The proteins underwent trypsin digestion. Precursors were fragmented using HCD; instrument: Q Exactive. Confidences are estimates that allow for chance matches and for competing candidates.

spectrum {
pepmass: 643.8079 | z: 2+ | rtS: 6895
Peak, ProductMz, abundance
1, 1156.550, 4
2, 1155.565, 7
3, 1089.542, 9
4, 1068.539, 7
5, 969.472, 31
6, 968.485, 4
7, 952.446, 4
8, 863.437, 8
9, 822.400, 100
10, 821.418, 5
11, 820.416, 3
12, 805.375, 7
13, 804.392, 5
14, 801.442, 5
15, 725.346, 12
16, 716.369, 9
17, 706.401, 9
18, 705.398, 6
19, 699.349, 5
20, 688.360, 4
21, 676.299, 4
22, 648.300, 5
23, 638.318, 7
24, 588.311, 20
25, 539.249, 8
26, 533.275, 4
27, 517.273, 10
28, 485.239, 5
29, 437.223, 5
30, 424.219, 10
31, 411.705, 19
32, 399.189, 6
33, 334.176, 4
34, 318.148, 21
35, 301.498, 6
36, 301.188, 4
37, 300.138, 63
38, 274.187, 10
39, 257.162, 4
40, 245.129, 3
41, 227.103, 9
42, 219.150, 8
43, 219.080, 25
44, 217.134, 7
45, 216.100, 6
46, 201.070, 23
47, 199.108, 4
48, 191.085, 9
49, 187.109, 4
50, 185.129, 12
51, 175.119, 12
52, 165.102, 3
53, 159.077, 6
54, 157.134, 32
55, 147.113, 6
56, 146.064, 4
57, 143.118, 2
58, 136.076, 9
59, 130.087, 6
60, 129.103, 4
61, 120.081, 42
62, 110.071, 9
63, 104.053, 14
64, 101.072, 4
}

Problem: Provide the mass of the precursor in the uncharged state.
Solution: Multiplying (m/z − 1.00728) by 2 gives a neutral mass of 1285.601 Da.

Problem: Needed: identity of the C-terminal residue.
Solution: Lysine, written K.

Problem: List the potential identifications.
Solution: MSVFPSVDNYK, very high, 99%

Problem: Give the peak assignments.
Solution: 147.11 y1; 424.22 y3; 539.25 y4; 638.32 y5; 725.35 y6; 822.40 y7; 411.71 y7(2+); 969.47 y8; 485.24 y8(2+); 1068.54 y9; 1155.57 y10; 219.08 b2; 318.15 b3; 129.10 y1-H2O; 130.09 y1-NH3; 804.39 y7-H2O; 805.38 y7-NH3; 952.45 y8-NH3; 201.07 b2-H2O; 300.14 b3-H2O; 191.09 a2; 187.11 internal SV; 217.13 internal FP-CO; 245.13 internal FP; 334.18 internal SVF; 399.19 internal PSVD; 676.30 internal PSVDNY; 104.05 imm(M); 120.08 imm(F); 136.08 imm(Y)

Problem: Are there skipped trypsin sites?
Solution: Missed cleavages: none.

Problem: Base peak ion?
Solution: Ion: y7. m/z: 822.400. Corresponds to the last 7 residues (PSVDNYK), charge 1+.